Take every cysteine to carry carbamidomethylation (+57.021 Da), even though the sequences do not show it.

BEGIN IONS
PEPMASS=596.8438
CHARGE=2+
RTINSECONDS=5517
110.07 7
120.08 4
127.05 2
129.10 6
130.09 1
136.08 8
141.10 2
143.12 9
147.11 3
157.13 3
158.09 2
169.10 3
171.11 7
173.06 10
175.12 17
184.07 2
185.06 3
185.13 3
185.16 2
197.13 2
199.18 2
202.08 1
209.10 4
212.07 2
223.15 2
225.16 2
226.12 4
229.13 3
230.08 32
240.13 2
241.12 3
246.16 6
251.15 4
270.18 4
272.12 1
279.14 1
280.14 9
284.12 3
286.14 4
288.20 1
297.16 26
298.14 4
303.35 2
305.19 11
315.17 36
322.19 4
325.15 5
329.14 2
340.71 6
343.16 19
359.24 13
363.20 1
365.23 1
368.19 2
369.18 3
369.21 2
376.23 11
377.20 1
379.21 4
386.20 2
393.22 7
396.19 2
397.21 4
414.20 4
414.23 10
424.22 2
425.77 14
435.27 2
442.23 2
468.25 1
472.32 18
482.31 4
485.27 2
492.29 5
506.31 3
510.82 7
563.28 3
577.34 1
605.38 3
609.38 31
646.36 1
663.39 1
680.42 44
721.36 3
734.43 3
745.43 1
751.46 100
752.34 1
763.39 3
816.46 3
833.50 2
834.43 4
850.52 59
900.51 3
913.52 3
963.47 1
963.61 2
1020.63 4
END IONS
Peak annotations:
| m/z | ion |
|---|---|
| 175.12 | y1 +R |
| 246.16 | y2 +A |
| 359.24 | y3 +I |
| 472.32 | y4 +I |
| 609.38 | y5 +H |
| 680.42 | y6 +A |
| 340.71 | y6++ |
| 751.46 | y7 +A |
| 376.23 | y7++ |
| 850.52 | y8 +V |
| 425.77 | y8++ |
| 963.61 | y9 +L |
| 482.31 | y9++ |
| 1020.63 | y10 +G |
| 510.82 | y10++ |
| 173.06 | b2 +GD |
| 230.08 | b3 +G |
| 343.16 | b4 +L |
| 442.23 | b5 +V |
| 721.36 | b8 +AAH |
| 158.09 | y1-NH3 |
| 229.13 | y2-NH3 |
| 663.39 | y6-NH3 |
| 734.43 | y7-NH3 |
| 833.50 | y8-NH3 |
| 212.07 | b3-H2O |
| 325.15 | b4-H2O |
| 424.22 | b5-H2O |
| 202.08 | a3 |
| 315.17 | a4 |
| 414.23 | a5 |
| 143.12 | int(GL-CO) |
| 157.13 | int(IA-CO) |
| 171.11 | int(GL) |
| 185.13 | int(IA) |
| 209.10 | int(AH) |
| 223.15 | int(HI-CO) |
| 251.15 | int(HI) |
| 270.18 | int(GLV) |
| 280.14 | int(AAH) |
| 286.14 | int(DGL) |
| 322.19 | int(AHI) |
| 379.21 | int(VAAH) |
| 393.22 | int(AAHI) |
| 435.27 | int(AHII) |
| 110.07 | Imm-H |
Top candidate: GDGLVAAHIIAR 0.65; GDGIVAAHIIAR 0.30
These differ only by I and L, which have the same mass.

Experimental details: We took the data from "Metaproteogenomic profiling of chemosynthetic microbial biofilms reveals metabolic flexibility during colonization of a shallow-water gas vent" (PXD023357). Sample details: organism: microbial mat metagenome (Epsilon- and Gammaproteobacteria); material: filamentous microbial biofilm; setting: shallow-water marine gas vent, about 3 m depth; extract: total protein, Laemmli buffer and urea, in-gel trypsin digest; method: label-free nanoLC-MS/MS, C18, Q Exactive HF, data-dependent acquisition. The sample was digested using trypsin.